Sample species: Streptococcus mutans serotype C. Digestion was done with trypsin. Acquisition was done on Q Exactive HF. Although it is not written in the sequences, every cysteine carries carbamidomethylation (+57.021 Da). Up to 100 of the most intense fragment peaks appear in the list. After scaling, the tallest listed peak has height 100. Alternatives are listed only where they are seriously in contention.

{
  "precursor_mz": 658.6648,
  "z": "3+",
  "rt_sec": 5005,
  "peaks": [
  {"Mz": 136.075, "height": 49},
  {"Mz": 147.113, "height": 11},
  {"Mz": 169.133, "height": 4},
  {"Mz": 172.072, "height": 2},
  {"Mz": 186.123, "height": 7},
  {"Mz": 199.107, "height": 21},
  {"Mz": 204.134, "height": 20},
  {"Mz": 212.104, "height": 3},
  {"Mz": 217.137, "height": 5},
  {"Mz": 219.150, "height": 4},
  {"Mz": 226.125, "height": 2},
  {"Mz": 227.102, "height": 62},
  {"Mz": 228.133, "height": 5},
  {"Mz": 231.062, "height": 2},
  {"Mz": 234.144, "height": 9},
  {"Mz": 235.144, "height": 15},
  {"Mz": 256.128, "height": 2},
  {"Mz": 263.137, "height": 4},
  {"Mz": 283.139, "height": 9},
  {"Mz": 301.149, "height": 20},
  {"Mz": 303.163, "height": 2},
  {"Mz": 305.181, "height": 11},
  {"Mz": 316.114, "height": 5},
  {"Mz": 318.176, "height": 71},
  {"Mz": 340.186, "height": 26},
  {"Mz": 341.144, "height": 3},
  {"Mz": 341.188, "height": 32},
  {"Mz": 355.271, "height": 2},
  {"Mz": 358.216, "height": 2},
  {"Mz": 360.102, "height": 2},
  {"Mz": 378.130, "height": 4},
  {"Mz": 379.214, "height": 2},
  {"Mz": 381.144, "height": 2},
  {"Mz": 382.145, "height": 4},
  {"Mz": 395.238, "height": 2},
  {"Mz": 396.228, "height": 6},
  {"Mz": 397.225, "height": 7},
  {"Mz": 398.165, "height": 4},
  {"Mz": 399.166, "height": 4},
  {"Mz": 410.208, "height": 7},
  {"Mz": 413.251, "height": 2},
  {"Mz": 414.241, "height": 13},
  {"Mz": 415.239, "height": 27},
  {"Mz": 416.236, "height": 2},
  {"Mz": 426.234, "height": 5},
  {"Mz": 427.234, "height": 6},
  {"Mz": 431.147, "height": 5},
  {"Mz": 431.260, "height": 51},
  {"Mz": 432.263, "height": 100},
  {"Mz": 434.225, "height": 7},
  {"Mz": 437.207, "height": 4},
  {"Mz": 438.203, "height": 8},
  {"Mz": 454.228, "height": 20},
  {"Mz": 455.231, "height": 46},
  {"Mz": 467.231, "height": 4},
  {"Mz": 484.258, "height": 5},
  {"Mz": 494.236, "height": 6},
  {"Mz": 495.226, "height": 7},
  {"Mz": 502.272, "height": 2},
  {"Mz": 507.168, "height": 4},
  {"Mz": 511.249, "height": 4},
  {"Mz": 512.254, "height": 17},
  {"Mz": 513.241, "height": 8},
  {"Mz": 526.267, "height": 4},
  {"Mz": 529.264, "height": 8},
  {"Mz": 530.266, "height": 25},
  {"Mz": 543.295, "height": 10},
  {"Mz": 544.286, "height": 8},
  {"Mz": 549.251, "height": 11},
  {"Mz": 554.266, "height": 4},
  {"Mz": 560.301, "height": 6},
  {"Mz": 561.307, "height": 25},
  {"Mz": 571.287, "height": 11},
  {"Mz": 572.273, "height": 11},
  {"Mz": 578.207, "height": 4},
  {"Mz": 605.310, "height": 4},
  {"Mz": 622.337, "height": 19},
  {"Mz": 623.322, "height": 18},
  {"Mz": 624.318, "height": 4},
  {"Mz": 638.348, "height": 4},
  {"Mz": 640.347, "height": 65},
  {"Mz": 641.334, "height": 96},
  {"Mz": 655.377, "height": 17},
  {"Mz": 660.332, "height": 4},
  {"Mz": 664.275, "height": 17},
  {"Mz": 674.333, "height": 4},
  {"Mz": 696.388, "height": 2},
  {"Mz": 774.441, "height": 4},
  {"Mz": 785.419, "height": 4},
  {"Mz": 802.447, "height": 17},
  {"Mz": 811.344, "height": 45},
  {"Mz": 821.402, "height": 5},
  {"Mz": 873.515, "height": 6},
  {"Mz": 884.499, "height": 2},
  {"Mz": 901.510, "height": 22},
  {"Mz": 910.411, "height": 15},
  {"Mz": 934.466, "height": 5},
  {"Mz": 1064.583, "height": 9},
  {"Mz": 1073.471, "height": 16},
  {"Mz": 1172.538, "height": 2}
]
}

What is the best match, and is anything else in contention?
KIIGNEFVYVFDDEASK
ID confidence: 99%
Alternative assignments: none close

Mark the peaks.
y1 147.113
y2 234.144
y3 305.181
y4 434.225
y5 549.251
y6 664.275
y7 811.344
y8 910.411
y9 1073.471
y10 1172.538
b3 355.271
b6 655.377
b7 802.447
b8 901.510
b9 1064.583
b3-H2O^2 169.133
b6-NH3 638.348
b7-NH3 785.419
b8-NH3 884.499
a8 873.515
int DEA 316.114
int DDE 360.102
int FDD 378.130
int FVY 410.208
int FDDE 507.168
imm Y 136.075

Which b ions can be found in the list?
b3, b6, b7, b8 and b9.